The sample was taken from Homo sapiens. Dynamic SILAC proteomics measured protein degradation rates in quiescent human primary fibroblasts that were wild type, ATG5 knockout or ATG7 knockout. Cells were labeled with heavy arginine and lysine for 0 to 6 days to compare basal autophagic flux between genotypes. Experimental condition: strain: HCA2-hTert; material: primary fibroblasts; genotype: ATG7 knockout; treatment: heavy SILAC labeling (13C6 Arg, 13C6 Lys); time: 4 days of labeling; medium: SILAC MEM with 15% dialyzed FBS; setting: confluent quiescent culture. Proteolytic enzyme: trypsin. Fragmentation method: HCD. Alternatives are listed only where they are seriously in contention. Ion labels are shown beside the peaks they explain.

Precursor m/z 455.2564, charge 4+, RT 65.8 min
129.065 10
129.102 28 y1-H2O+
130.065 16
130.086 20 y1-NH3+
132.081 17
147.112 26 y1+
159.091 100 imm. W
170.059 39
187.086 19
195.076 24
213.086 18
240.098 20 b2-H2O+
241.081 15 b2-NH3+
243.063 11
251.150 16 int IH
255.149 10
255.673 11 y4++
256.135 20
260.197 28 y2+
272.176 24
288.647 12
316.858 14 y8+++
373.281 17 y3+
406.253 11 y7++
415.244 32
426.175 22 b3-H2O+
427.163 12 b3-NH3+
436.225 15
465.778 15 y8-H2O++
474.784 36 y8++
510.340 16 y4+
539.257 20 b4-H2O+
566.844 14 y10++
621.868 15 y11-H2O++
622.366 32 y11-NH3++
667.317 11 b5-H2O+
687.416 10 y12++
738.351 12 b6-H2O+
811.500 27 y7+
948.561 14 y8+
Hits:
1) QEWIQAIHSTIHLLK with an M+1 precursor: fairly high
Formula: C84H133N23O22; Calculated monoisotopic mass: 1815.9996 Da; Intensity explained: 68%; Cleavages seen: 8 of 14; Source protein: Switch-associated protein 70 (SWAP70, Q9UH65); Position in protein: 295-309; Protein's organism: Homo sapiens; Order not shown by the fragments: Q1-W3, I4-Q5, A6-I7, S9-I11